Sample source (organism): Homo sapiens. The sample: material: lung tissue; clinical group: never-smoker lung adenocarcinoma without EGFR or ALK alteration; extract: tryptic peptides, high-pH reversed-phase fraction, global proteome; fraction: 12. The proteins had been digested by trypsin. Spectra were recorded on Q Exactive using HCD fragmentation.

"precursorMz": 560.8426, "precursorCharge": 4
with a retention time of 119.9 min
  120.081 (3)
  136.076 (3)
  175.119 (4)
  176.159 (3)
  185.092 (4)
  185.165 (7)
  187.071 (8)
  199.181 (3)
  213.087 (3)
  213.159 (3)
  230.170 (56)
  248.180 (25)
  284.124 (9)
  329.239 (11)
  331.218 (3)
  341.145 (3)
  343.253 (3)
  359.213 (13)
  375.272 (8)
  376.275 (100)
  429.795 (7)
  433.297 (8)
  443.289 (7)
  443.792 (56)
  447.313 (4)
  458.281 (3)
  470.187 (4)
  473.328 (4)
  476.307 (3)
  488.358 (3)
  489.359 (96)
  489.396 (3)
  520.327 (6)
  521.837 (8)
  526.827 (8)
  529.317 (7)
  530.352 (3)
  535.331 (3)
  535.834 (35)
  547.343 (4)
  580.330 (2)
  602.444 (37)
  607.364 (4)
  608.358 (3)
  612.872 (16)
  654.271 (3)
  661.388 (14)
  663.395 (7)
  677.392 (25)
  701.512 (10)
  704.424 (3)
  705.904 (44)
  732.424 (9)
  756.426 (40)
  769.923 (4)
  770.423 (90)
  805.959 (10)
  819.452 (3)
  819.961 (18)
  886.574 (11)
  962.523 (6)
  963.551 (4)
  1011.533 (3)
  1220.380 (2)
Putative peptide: [TMT6plex]-EVAK[TMT6plex]PSPGEGEVLLK[TMT6plex], probability 0.99
Chemical formula: C93[13C]12H177N20[15N]3O29; Calculated mass: 2239.3396 Da; Precursor error: +0.7 ppm; Backbone bonds with an ion: 12 of 14; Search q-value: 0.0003; Protein's organism: Homo sapiens; Observed mass: 2239.341 Da; Order taken from the database: P5-S6, P7-G8
Annotated peaks: 376.275 = y1; 489.359 = y2; 602.444 = y3; 701.512 = y4; 359.213 = b1; 458.281 = b2; 529.317 = b3; 886.574 = b4; 443.792 = b4++; 535.834 = b6++; 612.872 = b8++; 677.392 = b9++; 705.904 = b10++; 770.423 = b11++; 819.961 = b12++; 526.827 = b6-H2O++; 331.218 = a1; 185.092 = PS internal; 185.165 = VL-CO internal; 187.071 = GE internal; 213.159 = VL internal; 284.124 = PGE internal; 341.145 = PGEG internal; 470.187 = PGEGE internal; 230.170 = whole tag